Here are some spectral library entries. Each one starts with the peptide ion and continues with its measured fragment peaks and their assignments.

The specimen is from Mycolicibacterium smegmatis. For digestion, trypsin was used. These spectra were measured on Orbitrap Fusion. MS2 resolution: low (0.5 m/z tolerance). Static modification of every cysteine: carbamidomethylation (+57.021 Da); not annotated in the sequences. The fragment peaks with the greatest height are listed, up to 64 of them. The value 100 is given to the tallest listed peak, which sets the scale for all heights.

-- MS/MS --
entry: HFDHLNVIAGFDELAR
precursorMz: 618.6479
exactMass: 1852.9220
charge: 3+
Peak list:
120.25: 2 F immonium
129.15: 3
136.05: 2
157.08: 3 y1-18
169.10: 2
173.16: 2
175.17: 10 y1
177.02: 3
185.19: 5
186.14: 5
201.08: 2
205.18: 3
228.11: 2 y2-18
229.20: 3 y2-17
242.17: 2
246.13: 2
253.19: 2
255.15: 5
269.28: 5 b4^2
285.15: 4 b2
311.86: 3
325.71: 15 b5^2
359.24: 5 y3
360.21: 5
368.83: 10 b10^3
382.80: 100 b6^2
400.15: 3 b3
409.91: 8
418.37: 27
428.14: 2
432.35: 27 b7^2
466.34: 5
475.00: 2
488.29: 11 y4
489.22: 2 y4 M+1
509.32: 3
520.27: 2
537.22: 16 b4
538.15: 3 b4 M+1
603.47: 6
604.31: 2
605.20: 2
622.37: 3 a5
627.30: 2
633.31: 2
650.44: 6
750.40: 7 y6
751.34: 2 y6 M+1
764.36: 9 b6
765.42: 4 b6 M+1
807.43: 22 y7
808.40: 7 y7 M+1
854.53: 2
861.37: 2
863.44: 8 b7
864.42: 3 b7 M+1
878.48: 38 y8
879.41: 15 y8 M+1
880.53: 2
991.56: 15 y9
992.51: 5 y9 M+1
993.50: 2
1090.66: 4 y10
1204.64: 2 y11
Match confidence: 99%

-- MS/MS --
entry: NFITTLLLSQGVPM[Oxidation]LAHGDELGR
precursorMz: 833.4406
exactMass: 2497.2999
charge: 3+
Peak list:
120.22: 9 F immonium
129.16: 8
175.13: 16 y1
185.14: 11
199.18: 14
215.23: 15
216.16: 19
217.10: 15
227.21: 13
234.20: 91 a2
235.13: 15
245.11: 14 b2-17
262.15: 56 b2
270.17: 13
273.15: 19
285.19: 8
298.20: 22
316.13: 16
328.25: 14 y3-17
344.21: 15
345.23: 15 y3
357.22: 11 b3-18
358.23: 18 b3-17
375.25: 56 b3
376.28: 15 b3 M+1
411.29: 14
429.22: 19
430.25: 10
457.25: 8 y4-17
458.21: 10 b4-18
467.29: 9
474.30: 20 y4
524.39: 13
541.33: 10
542.28: 16
559.25: 15 b5-18
574.57: 45
597.64: 9
606.49: 100 y11^2
607.46: 9
646.29: 27 y6
647.30: 14 y6 M+1
655.46: 10
672.46: 12 b6-18
673.35: 10
684.72: 17
708.05: 7
740.00: 15
783.39: 37 y7
784.43: 18 y7 M+1
792.14: 16 y15^2
848.71: 11 y16^2
854.50: 23 y8
855.44: 11 y8 M+1
905.32: 11 y17^2
967.48: 14 y9
1147.64: 73
1148.64: 49
1149.61: 14
1211.59: 53 y11
1212.57: 48 y11 M+1
1213.59: 16
1303.67: 7
1304.67: 9
Match confidence: 99%

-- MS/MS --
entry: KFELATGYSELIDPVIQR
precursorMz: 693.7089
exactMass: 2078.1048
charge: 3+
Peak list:
129.13: 10
130.10: 6
136.12: 22 Y immonium
157.08: 6 y1-18
159.07: 26
169.16: 6
173.13: 18
175.15: 13 y1
185.05: 6
187.13: 4
197.11: 5
199.11: 10
200.11: 5
201.13: 8
213.10: 6
217.14: 6
228.15: 7
243.11: 4
246.14: 4
260.16: 6
272.22: 9
286.19: 9 y2-17
300.21: 8
302.17: 4
303.18: 10 y2
306.80: 15 y5^2
331.16: 5
357.20: 4
387.18: 9 b3-18
416.29: 10 y3
481.21: 5
490.29: 5
500.01: 5
515.35: 10 y4
516.25: 4 y4 M+1
589.32: 8 b5
595.35: 5 y5-17
599.49: 17
612.40: 100 y5
613.41: 29 y5 M+1
614.35: 6
673.23: 5
722.42: 6
727.49: 30 y6
728.41: 14 y6 M+1
747.40: 6 b7
782.90: 5 b14^2
788.39: 5
840.55: 20 y7
841.42: 7 y7 M+1
859.50: 7
887.54: 10
910.54: 5 b8
956.56: 24
979.51: 5 b9-18
980.48: 5
997.43: 5 b9
1000.54: 5
1108.48: 5
1126.59: 15 b10
1127.60: 12 b10 M+1
1197.68: 6
1239.63: 7 b11
1240.65: 6 b11 M+1
Match confidence: 99%

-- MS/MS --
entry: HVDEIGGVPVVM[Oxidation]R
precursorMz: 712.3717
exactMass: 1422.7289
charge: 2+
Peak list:
138.07: 8
164.17: 9
166.04: 7
175.05: 26 y1
178.09: 7
199.17: 29
209.13: 100 a2
210.15: 19
220.13: 8 b2-17
225.06: 10
227.16: 34
237.16: 94 b2
238.13: 9
322.19: 6 y2
324.17: 7 a3
334.19: 13 b3-18
344.24: 7
352.20: 20 b3
373.17: 7
435.23: 9
453.16: 9
463.20: 11 b4-18
481.21: 29 b4
482.22: 11 b4 M+1
502.33: 17 y4-18
523.27: 10
532.06: 13
541.01: 23
549.79: 46
553.41: 17
590.31: 9
594.21: 14 b5
599.36: 18 y5-18
600.49: 8 y5-18 M+1
617.37: 13 y5
667.45: 9
673.46: 9
680.49: 30
688.33: 10
703.15: 8
709.44: 9
733.47: 9
766.44: 41
767.39: 8
779.45: 7 a8
807.49: 13 b8
830.48: 14 y8
874.50: 40
875.49: 7
879.55: 19
943.58: 12 y9
944.53: 8 y9 M+1
961.51: 86
962.47: 20
1008.52: 17
1098.64: 32
1099.59: 11
1123.70: 83
1124.70: 27
1187.63: 31 y11
1188.56: 10 y11 M+1
1197.70: 10
1222.77: 17
1286.71: 11 y12
Match confidence: 99%

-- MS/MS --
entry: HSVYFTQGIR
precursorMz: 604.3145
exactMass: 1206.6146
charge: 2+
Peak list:
129.10: 8
136.05: 8 Y immonium
138.05: 4
152.07: 6
156.13: 7
158.15: 5 y1-17
159.07: 9
175.15: 23 y1
179.14: 7
180.09: 8
187.10: 3
195.11: 6
197.15: 19 a2
200.16: 5
207.11: 10 b2-18
225.17: 85 b2
226.04: 3
248.11: 4
252.11: 3
276.12: 21
284.24: 4
288.23: 16 y2
294.14: 5
306.28: 9 b3-18
324.17: 14 b3
328.37: 5
345.30: 5 y3
359.16: 3
361.14: 3
391.61: 4
434.25: 3
456.03: 4
457.02: 3
473.34: 7 y4
487.32: 5 b4
497.50: 3
520.34: 3
557.30: 5 y5-17
573.39: 9
574.36: 18 y5
575.14: 4
580.43: 10
586.65: 6
595.44: 39 p-18^2
627.32: 3
634.32: 4 b5
688.86: 3
690.23: 3
704.30: 4
717.30: 4 b6-18
721.43: 29 y6
722.53: 4 y6 M+1
799.47: 4
884.55: 65 y7
885.55: 14 y7 M+1
920.34: 3 b8
983.61: 62 y8
984.57: 19 y8 M+1
1052.58: 11 y9-18
1053.53: 4
1070.67: 100 y9
1071.63: 33 y9 M+1
1080.56: 29
1081.60: 12
Match confidence: 99%